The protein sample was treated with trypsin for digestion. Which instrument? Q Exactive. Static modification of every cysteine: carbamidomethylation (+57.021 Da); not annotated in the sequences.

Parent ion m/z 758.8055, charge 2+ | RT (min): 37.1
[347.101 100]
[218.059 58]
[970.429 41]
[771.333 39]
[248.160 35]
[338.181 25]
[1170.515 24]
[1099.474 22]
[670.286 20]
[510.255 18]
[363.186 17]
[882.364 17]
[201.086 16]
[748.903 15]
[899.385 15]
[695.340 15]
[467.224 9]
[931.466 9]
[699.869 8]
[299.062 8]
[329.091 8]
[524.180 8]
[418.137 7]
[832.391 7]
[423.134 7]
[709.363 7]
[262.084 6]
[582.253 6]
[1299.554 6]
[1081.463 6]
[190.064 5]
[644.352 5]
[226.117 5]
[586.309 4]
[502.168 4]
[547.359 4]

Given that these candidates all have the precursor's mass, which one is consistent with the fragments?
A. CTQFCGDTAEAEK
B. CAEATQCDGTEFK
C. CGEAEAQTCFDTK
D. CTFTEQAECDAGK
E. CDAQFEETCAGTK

(C)
Per candidate, the matched b and y ions number 1 for A, 0 for B, 13 for C, 1 for D and 3 for E.

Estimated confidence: very high, 99%
Identified fragments: 190.064: a2, 201.086: int EA, 218.059: b2, 248.160: y2, 262.084: int TC, 329.091: b3-H2O, 347.101: b3, 363.186: y3, 418.137: b4, 423.134: int CFD, 510.255: y4, 524.180: int TCFD, 670.286: y5, 771.333: y6, 882.364: y7-NH3, 899.385: y7, 970.429: y8, 1081.463: y9-H2O, 1099.474: y9, 1170.515: y10, 1299.554: y11